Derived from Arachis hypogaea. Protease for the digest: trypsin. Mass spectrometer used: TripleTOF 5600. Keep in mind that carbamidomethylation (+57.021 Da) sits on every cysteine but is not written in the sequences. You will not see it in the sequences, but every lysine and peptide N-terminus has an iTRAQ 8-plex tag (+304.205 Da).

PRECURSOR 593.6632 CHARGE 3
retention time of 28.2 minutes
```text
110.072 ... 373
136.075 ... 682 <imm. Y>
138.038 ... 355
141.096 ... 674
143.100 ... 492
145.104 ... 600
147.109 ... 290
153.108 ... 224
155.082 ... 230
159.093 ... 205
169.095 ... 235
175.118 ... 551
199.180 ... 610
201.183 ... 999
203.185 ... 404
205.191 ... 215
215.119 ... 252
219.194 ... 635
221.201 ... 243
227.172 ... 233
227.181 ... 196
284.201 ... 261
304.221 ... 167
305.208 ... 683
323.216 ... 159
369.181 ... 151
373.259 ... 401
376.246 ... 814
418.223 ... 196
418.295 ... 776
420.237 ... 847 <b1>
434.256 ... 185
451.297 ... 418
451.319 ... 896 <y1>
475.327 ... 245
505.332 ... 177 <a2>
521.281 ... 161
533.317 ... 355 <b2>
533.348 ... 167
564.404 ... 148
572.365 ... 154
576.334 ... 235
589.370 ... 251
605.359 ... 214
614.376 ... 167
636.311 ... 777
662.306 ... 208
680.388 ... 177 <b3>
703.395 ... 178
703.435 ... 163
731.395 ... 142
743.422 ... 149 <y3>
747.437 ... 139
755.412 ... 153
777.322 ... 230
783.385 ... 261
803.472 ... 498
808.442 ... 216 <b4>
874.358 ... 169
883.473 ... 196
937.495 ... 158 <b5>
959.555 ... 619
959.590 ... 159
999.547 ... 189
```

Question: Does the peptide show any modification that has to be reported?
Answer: The answer is no.

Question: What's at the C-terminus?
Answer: The residue is lysine (K).

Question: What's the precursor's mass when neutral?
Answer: 1777.968 Da [(m/z − 1.00728) × 3].

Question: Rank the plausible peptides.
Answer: DIFQEVYEK (prob. 98%)